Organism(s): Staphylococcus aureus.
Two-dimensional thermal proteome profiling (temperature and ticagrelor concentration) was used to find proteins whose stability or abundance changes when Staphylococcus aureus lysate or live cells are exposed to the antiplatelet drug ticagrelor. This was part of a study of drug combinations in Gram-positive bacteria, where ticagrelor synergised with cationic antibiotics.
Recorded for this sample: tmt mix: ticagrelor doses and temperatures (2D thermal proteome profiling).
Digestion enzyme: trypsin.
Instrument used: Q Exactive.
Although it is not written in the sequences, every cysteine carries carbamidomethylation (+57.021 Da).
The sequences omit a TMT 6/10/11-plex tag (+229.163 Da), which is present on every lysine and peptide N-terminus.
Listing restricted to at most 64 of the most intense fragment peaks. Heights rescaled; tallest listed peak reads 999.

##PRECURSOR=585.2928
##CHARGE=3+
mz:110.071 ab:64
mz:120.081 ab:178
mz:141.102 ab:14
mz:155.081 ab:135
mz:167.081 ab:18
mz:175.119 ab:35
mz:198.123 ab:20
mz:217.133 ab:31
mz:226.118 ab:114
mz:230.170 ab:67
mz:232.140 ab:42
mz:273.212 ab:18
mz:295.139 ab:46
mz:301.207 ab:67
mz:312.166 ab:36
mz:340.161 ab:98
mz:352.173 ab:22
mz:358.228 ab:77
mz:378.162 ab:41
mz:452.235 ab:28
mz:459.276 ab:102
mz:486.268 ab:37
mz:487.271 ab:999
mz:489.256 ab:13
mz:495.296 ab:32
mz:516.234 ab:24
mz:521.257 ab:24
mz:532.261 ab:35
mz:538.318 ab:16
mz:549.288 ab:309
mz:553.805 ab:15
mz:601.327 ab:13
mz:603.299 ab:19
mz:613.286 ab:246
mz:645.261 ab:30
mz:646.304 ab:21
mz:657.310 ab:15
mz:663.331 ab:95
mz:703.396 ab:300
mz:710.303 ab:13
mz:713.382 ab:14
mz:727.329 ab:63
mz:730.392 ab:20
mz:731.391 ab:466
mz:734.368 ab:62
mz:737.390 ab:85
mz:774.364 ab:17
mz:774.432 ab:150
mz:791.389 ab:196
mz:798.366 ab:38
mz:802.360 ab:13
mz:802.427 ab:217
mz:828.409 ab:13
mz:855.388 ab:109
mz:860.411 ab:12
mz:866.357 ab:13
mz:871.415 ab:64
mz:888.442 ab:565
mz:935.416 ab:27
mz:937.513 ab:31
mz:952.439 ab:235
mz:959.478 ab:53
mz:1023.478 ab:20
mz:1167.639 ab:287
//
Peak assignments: 175.12 is y1 +R, 232.14 is y2 +G, 516.23 is y4 +M(+15.99)H, 613.29 is y5 +P, 727.33 is y6 +N, 798.37 is y7 +A, 855.39 is y8 +G, 952.44 is y9 +P, 1023.48 is y10 +A, 301.21 is b1 +A, 358.23 is b2 +G, 487.27 is b3 +E, 731.39 is b5 +PF, 802.43 is b6 +A, 352.17 is y3-NH3, 452.24 is y4-CH4SO, 549.29 is y5-CH4SO, 663.33 is y6-CH4SO, 710.30 is y6-NH3, 734.37 is y7-CH4SO, 791.39 is y8-CH4SO, 888.44 is y9-CH4SO, 935.42 is y9-NH3, 959.48 is y10-CH4SO, 713.38 is b5-H2O, 273.21 is a1, 459.28 is a3, 703.40 is a5, 774.43 is a6, 155.08 is PG internal, 226.12 is APG internal, 340.16 is PGAN internal, 110.07 is imm(H), 120.08 is imm(F), 230.17 is cleaved tag
Top hit: AGEPFAPGANPM(+15.99)HGR
Match probability: 99%
Molecular formula: C73[13C]4H117N22[15N]O22S
Error: -0.2 ppm
Matched intensity: 84%
Bond coverage: 12 of 14
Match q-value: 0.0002
Source protein: Formate acetyltransferase (pflB, Q99WZ7)
Protein positions: 620-634
Organism: Staphylococcus aureus
Observed mass: 1752.857 Da
Stretches of unproven order: P4-F5, M12-H13